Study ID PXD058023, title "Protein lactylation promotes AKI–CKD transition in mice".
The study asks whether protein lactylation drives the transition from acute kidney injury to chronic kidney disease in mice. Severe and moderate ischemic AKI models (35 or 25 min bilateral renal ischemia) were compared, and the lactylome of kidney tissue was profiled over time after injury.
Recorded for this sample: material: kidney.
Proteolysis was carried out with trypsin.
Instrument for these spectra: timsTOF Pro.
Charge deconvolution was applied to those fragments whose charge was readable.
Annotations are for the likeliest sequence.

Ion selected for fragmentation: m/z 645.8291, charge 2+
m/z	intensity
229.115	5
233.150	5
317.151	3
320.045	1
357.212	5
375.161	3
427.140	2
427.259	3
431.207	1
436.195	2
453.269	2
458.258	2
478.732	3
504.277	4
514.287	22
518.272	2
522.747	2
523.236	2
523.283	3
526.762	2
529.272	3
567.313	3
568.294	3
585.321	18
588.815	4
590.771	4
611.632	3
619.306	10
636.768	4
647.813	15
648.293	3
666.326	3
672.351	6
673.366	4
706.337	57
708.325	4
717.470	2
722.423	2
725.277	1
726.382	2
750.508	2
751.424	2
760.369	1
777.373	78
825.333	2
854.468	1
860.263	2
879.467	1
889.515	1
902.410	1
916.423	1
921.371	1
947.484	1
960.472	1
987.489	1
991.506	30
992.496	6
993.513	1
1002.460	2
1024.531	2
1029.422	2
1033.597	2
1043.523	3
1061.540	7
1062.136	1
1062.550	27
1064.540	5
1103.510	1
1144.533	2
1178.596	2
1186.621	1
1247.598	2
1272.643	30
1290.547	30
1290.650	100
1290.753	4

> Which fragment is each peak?
504.277 y4; 619.306 y5; 706.337 y6; 777.373 y7; 991.506 y8; 1062.550 y9; 229.115 b2; 514.287 b4; 585.321 b5; 672.351 b6; 916.423 b8; 567.313 b5-H2O; 568.294 b5-NH3; 1290.650 precursor; 357.212 internal AK[hydroxyisobutyryl]A

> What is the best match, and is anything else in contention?
#1 DIAK[hydroxyisobutyryl]ASDEVTR - probable, 90%

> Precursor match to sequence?
The m/z should be 645.8304 in theory, so the error is -2.1 ppm.

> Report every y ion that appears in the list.
y4, y5, y6, y7, y8 and y9.

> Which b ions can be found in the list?
b2, b4, b5, b6 and b8.